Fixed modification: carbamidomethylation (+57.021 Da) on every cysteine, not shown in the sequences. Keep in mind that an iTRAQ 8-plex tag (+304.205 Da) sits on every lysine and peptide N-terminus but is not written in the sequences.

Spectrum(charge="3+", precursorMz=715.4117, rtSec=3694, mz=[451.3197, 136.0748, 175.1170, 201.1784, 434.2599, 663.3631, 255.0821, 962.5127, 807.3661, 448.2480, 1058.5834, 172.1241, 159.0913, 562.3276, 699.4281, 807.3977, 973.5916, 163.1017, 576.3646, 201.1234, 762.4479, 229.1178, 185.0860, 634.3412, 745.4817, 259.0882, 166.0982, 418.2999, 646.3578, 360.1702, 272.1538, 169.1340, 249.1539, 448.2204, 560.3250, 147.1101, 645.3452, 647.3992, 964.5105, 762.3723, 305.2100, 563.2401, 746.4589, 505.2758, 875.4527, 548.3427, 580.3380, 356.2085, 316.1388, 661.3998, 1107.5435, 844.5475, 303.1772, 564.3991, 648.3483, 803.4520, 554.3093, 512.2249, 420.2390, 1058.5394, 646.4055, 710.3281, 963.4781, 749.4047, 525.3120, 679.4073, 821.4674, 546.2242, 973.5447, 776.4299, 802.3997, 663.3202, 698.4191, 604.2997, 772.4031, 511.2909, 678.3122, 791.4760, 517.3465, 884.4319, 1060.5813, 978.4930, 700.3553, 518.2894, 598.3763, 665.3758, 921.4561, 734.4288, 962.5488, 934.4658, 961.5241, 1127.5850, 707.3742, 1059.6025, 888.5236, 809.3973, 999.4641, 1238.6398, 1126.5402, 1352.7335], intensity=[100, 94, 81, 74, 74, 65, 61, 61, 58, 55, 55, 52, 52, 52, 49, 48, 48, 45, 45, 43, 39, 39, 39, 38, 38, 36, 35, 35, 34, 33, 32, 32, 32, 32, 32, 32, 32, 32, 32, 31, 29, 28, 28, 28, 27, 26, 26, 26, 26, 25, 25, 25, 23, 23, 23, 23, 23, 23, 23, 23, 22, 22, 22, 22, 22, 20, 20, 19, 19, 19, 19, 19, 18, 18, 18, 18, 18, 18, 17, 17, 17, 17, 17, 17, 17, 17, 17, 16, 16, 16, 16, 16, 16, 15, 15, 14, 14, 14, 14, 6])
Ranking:
- LVEVVEIPVIDMLQSR (90%)
Elemental formula: C89[13C]7H166N23[15N]O28S
Calculated mass: 2143.2229 Da
Precursor error: -4.5 ppm
Intensity explained: 12%
Bonds covered: 9 of 15
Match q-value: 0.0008
Protein match: Fe2OG dioxygenase domain-containing protein (Ahy_B10g106454, A0A444XAW7)
Protein's organism: Arachis hypogaea
Precursor neutral mass: 2143.213 Da
Order not shown by the fragments: V2-E3, V9-D11, M12-S15
Peak annotations: y1 175.12 | b1 418.30 | y5 634.34 | b3 646.41 | b4 745.48 | b5 844.55 | y8 961.52 | b6 973.59 | y9 1058.58

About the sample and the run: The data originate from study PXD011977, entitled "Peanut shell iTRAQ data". Organism(s): Arachis hypogaea. Conditions of this sample: run type: fraction series; material: shell; extract: high-pH reversed-phase peptide fraction; itraq channels: mixed treatment conditions. Protein cleavage by trypsin. The instrument used was TripleTOF 5600.